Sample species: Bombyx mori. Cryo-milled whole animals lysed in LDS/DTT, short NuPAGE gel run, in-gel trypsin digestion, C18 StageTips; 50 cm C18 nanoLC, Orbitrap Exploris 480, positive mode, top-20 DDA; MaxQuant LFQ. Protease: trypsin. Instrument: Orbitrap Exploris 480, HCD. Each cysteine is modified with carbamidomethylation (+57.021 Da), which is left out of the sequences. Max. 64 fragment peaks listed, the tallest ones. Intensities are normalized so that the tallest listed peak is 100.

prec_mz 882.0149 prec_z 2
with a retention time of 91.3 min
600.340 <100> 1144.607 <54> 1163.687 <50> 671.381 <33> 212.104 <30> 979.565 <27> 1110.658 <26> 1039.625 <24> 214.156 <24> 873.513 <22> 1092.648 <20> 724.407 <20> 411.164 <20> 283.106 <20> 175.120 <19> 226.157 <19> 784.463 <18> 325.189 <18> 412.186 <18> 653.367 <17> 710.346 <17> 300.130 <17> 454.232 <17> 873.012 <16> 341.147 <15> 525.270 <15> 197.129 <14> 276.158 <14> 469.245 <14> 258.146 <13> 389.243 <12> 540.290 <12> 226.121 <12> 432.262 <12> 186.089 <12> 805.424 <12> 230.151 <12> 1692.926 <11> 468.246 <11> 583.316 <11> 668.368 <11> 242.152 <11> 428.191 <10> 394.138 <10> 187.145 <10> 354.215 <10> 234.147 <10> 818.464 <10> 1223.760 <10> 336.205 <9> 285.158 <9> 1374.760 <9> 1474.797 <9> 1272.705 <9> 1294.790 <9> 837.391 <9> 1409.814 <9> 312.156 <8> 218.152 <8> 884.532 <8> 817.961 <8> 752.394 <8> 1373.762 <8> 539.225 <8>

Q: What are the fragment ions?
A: {"y(2)": 276.158, "y(3)": 389.243, "y(5)": 600.340, "y(6)": 671.381, "y(7)": 784.463, "y(10)": 1039.625, "y(11)": 1110.658, "y(12)": 1223.760, "y(13)": 1294.790, "y(14)": 1409.814, "y(16)²⁺": 817.961, "b(2)": 226.157, "b(3)": 354.215, "b(4)": 469.245, "b(5)": 540.290, "b(6)": 653.367, "b(7)": 724.407, "b(10)": 979.565, "b(11)": 1092.648, "b(12)": 1163.687, "y(2)-H2O": 258.146, "y(5)-NH3": 583.316, "b(3)-H2O": 336.205, "precursor-H2O²⁺": 873.012, "internal PN": 212.104, "internal PQ": 226.121, "internal LAG": 242.152, "internal PNL": 325.189, "internal PQD": 341.147, "internal PQDA": 412.186, "internal PNLE": 454.232, "internal PQDAL": 525.270, "y(16)²⁺ M+1": 818.464, "precursor-H2O²⁺ M+1": 873.513}

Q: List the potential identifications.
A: {"KPQDALAGVVLAPNLEK": 0.99}

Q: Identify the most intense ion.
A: At m/z 600.340: y(5), corresponding to the last 5 residues (PNLEK), charge 1+.

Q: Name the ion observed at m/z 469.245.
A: The peak at m/z 469.245 comes from b(4), that is, the first 4 residues (KPQD), charge 1+.